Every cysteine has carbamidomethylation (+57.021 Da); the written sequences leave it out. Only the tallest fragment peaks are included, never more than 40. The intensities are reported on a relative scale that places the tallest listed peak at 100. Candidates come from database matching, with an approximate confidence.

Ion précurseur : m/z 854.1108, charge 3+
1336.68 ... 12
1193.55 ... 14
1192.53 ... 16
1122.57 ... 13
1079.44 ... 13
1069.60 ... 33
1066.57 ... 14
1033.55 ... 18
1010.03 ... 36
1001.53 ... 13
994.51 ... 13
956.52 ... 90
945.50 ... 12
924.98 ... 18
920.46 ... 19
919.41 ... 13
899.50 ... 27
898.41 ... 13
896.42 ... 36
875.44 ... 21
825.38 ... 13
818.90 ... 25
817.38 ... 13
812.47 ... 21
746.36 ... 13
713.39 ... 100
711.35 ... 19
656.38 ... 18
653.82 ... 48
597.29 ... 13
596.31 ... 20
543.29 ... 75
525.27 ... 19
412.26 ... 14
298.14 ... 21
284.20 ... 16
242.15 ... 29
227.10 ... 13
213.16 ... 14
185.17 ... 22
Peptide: NAPGSAGAAGAAPEALNALGSVGIPEAAR, high, 90%
PTMs: none; Elemental formula: C108H178N34O38; Theoretical neutral mass: 2559.3041 Da; Error: +2.5 ppm; Share of listed intensity explained: 56%; Bonds covered: 10 of 28; Protein match: Uncharacterized protein (FRAAL4239, Q0RHZ2); Protein positions: 6-34; Species: Frankia alni; Residues the ladder does not order: N1-A11, P13-A15, L16-A18, P25-R29
Assignments:
y(7): 713.39
y(10): 956.52
y(5): 543.29
b(12): 896.42
y(11): 1069.60
int. ALG: 242.15
y(9): 899.50
int. APE: 298.14
y(8): 812.47
int. PEALNA: 596.31
int. PEALN: 525.27
y(6): 656.38
b(15): 1193.55
int. LNAL: 412.26
b(11): 825.38
int. PE: 227.10

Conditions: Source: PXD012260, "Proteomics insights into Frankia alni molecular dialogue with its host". Taxon: Frankia alni ACN14a. Recorded for this sample: strain: ACN14a. Proteolysis: trypsin. Acquisition was done on Q Exactive.